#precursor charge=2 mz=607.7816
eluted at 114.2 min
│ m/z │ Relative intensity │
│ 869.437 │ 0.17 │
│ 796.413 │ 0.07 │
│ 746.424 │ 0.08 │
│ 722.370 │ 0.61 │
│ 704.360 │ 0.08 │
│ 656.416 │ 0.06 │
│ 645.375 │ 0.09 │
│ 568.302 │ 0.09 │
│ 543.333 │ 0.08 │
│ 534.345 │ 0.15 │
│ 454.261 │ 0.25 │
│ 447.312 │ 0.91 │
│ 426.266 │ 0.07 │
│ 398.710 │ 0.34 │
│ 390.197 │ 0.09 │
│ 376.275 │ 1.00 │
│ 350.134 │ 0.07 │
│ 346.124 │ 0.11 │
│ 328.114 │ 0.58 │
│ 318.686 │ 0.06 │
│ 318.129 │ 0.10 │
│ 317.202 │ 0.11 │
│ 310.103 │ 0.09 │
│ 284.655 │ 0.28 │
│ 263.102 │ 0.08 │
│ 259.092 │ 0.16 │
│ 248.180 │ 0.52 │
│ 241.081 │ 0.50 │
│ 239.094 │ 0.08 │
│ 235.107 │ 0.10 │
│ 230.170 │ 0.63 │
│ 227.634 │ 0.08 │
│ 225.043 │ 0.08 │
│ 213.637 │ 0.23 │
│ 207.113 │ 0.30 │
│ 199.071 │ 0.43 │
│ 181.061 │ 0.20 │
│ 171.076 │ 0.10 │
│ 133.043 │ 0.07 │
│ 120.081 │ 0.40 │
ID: (ac)-SESFDC(cam)AK(tmt)
Estimated confidence: 0.99
Runners-up: n/a
Explained intensity: 62%
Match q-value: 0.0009
Source protein: Four and a half LIM domains protein 3 (FHL3, Q13643)
Organism: Homo sapiens
Observed mass: 1213.549 Da
Ion assignments: 376.28 y1, 447.31 y2, 230.17 tag ion, 722.37 y4, 328.11 b3-H2O, 241.08 b2-H2O, 120.08 imm. F, 207.11 SF-CO internal, 869.44 y5, 259.09 b2, 346.12 b3, 235.11 SF internal, 318.13 a3, 263.10 FD internal, 704.36 y4-H2O, 133.04 imm. C(cam), 350.13 SFD internal

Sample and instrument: Sample: Homo sapiens. Recorded for this sample: material: lung tissue; clinical group: never-smoker lung adenocarcinoma without EGFR or ALK alteration; extract: tryptic peptides, high-pH reversed-phase fraction, global proteome; fraction: 4. The peptides result from digestion with trypsin. Spectra were acquired by HCD fragmentation; the instrument was Q Exactive.